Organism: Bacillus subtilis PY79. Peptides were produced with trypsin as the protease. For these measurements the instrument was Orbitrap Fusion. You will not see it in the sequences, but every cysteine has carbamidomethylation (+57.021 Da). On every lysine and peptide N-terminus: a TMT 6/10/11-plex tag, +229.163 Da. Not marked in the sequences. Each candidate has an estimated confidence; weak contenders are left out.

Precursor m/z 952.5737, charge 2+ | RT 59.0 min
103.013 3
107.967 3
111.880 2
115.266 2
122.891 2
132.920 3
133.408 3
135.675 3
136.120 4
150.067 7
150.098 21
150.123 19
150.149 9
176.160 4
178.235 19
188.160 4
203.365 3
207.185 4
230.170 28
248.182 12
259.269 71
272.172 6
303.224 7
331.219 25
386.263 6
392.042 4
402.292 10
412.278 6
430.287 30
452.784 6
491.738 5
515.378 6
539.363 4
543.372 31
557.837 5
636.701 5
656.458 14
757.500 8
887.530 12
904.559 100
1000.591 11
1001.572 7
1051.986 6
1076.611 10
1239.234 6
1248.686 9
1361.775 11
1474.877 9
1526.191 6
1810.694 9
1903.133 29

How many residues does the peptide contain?
It has 14 residues.

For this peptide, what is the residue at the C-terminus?
R, that is, arginine.

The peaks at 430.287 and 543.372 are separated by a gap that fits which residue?
Observed 113.085, residue mass 113.084, matched to leucine or isoleucine (L/I).

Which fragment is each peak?
- whole tag, 230.170
- y2, 272.172
- a1, 303.224
- b1, 331.219
- a2, 402.292
- b2-H2O, 412.278
- b2, 430.287
- a3, 515.378
- b3, 543.372
- b4, 656.458
- b5, 757.500
- y6-NH3, 887.530
- y6, 904.559
- b8, 1000.591
- y8, 1076.611
- y10, 1248.686
- y11, 1361.775
- y12, 1474.877

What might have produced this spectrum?
1) TVIITAGN[+0.9840]GAFKPR | very high, 99%

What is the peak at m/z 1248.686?
For m/z 1248.686, the assignment is y10: the last 10 residues (TAGNGAFKPR), charge 1+.

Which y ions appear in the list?
y2, y6, y8, y10, y11 and y12.

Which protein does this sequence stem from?
Ferredoxin--NADP reductase 2 (yumC, O05268), residues 114 to 127.

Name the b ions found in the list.
b1, b2, b3, b4, b5 and b8.